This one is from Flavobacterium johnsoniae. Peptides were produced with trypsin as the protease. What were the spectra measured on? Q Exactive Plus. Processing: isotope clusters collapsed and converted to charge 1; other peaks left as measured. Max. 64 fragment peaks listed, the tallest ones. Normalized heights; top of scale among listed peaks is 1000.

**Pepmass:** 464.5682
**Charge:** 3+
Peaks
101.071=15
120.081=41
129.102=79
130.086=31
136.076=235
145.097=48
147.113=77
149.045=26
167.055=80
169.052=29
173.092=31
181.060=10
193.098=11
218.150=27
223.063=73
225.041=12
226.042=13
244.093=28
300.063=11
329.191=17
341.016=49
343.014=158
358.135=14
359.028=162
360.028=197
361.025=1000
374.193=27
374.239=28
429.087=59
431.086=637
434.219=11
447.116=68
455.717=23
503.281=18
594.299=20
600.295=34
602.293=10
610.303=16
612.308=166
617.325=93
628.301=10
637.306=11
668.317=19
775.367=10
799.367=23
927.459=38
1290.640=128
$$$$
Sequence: TARPEGYNENIK
Confidence in the match: 99%
Modifications: none
Elemental formula: C59H94N18O21
Monoisotopic mass: 1390.6841 Da
Share of listed intensity explained: 27%
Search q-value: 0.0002
Source protein: SusC-like TonB-dependent receptor (Fjoh_1405, A5FK31)
Protein positions: 662-673
Taxon: Flavobacterium johnsoniae
Observed mass: 1390.683 Da
Matched peaks: y1 at 147.113, y3 at 374.239, y4 at 503.281, y5 at 617.325, y10^2 at 610.303, y11 at 1290.640, b2 at 173.092, b3 at 329.191, b6 at 612.308, b7 at 775.367, y1-H2O at 129.102, y1-NH3 at 130.086, y5-NH3 at 600.295, y11-NH3^2 at 637.306, b6-H2O at 594.299, a2 at 145.097, internal-NEN at 358.135, imm. Y at 136.076